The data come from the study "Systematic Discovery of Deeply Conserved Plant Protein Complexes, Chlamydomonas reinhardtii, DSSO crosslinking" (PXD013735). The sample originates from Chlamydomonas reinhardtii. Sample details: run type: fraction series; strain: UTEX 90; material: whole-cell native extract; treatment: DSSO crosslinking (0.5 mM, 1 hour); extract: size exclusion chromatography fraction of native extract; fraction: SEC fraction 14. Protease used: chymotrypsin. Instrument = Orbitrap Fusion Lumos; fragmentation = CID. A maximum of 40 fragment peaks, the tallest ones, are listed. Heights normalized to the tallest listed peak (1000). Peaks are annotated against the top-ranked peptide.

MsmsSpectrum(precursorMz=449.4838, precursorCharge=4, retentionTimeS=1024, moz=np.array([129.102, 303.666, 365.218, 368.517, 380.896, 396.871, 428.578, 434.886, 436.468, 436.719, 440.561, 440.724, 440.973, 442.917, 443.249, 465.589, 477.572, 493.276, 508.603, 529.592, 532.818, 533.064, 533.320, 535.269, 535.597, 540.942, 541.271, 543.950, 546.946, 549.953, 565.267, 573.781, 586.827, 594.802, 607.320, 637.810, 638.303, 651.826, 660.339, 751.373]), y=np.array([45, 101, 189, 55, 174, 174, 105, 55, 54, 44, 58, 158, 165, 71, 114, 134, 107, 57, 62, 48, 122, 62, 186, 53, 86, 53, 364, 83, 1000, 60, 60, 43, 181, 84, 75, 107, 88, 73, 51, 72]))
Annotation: 365.218 y3 +AKF; 493.276 y4 +Q; 607.320 y5 +N; 465.589 y11^3; 508.603 y12^3 +E; 546.946 y13^3 +D; 594.802 b10^2; 396.871 b10^3; 651.826 b11^2 +N; 434.886 b11^3; 477.572 b12^3 +Q; 751.373 b13^2 +A; 543.950 b14^3 +K; 129.102 a2
Likeliest peptide: GVDEKKRYPDNQAKF
Match confidence: 0.99
Modified residues: none
Chemical formula: C79H123N23O25
Error: +0.0 ppm
Cleavages seen: 8 of 14
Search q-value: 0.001
Source protein: Photosystem I reaction center subunit VI, chloroplastic (PSAH, P13352)
Position in protein: 55-69
Taxon: Chlamydomonas reinhardtii
Neutral mass: 1793.906 Da
Residues the ladder does not order: G1-V2, K5-D10